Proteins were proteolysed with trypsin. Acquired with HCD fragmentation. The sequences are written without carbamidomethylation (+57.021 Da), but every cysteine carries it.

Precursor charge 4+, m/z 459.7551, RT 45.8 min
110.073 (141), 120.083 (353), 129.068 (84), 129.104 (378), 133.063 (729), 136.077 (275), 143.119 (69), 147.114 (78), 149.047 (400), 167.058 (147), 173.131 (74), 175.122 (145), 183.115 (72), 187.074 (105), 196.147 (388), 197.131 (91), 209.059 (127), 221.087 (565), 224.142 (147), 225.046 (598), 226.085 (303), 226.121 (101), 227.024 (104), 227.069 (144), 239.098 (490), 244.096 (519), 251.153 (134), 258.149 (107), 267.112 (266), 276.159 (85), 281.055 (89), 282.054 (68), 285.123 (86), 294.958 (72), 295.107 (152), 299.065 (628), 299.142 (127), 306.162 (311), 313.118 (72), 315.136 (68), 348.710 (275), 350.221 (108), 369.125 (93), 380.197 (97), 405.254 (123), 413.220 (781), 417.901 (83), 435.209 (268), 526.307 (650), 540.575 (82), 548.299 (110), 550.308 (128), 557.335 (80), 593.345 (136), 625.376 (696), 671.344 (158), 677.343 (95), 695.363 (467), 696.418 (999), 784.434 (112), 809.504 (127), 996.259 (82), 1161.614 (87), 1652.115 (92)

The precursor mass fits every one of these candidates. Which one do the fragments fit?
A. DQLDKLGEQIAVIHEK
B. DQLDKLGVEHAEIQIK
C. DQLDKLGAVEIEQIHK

A.

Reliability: firm
Fragment matches:
* 696.418 = y6
* 413.220 = y3
* 625.376 = y5
* 526.307 = y4
* 244.096 = b2
* 129.104 = y1-H2O
* 226.085 = b2-H2O
* 348.710 = y6²⁺
* 227.069 = b2-NH3
* 110.073 = imm. H
* 809.504 = y7
* 405.254 = y7²⁺
* 350.221 = VIH internal
* 258.149 = y2-H2O
* 380.197 = IHE internal
* 276.159 = y2
* 147.114 = y1
* 315.136 = GEQ internal